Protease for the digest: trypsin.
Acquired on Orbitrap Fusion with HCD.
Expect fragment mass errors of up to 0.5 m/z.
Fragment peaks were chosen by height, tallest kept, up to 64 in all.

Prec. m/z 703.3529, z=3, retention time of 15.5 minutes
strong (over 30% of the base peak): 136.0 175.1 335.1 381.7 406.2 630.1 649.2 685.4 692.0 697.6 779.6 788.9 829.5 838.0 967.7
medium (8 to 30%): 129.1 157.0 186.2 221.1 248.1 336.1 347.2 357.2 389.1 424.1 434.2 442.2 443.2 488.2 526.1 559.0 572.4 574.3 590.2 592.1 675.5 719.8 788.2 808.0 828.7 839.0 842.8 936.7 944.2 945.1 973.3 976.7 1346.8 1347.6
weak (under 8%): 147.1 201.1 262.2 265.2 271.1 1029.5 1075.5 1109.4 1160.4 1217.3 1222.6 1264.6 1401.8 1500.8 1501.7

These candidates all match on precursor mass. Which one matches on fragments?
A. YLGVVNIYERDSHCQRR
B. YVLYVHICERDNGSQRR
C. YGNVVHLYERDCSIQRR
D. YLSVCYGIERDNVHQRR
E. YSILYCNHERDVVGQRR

Candidate C. In terms of matched b and y ions, the counts are 6 for A, 4 for B, 15 for C, 3 for D and 5 for E.

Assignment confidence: confident
Interpreted peaks: y1 at 175.1, y4 at 572.4, y6(2+) at 381.7, y11(2+) at 719.8, y12(2+) at 788.9, y12(3+) at 526.1, y13(2+) at 838.0, y13(3+) at 559.0, y14(3+) at 592.1, y15(2+) at 944.2, y15(3+) at 630.1, y16(2+) at 973.3, y16(3+) at 649.2, b2 at 221.1, b3 at 335.1, b4 at 434.2, b9 at 1075.5, b11 at 1346.8, b16(2+) at 967.7, y1-H2O at 157.0, y3-NH3 at 442.2, a4 at 406.2, p-H2O(3+) at 697.6, immonium Y at 136.0